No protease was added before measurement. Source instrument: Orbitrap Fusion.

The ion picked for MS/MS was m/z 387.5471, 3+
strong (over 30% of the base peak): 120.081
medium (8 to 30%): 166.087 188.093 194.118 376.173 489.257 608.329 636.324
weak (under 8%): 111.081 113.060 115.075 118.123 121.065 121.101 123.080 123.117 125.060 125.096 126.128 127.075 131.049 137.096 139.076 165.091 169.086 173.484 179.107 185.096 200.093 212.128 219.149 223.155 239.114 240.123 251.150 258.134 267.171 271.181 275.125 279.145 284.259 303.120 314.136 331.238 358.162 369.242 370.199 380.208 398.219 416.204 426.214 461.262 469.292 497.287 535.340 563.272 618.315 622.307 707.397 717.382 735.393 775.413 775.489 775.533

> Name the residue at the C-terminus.
Residue: phenylalanine (F).

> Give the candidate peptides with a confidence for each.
{"THHLFVIFF": "confident"}

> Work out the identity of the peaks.
166.087 = y1, 239.114 = b2, 376.173 = b3, 489.257 = b4, 636.324 = b5, 735.393 = b6, 358.162 = b3-H2O, 618.315 = b5-H2O, 717.382 = b6-H2O, 461.262 = a4, 608.329 = a5, 707.397 = a6, 223.155 = internal HL-CO, 251.150 = internal HL, 275.125 = internal HH, 398.219 = internal HLF, 497.287 = internal HLFV, 120.081 = Imm-F

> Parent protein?
NADPH oxidase 2 (CYBB, P04839), residues 208 to 216.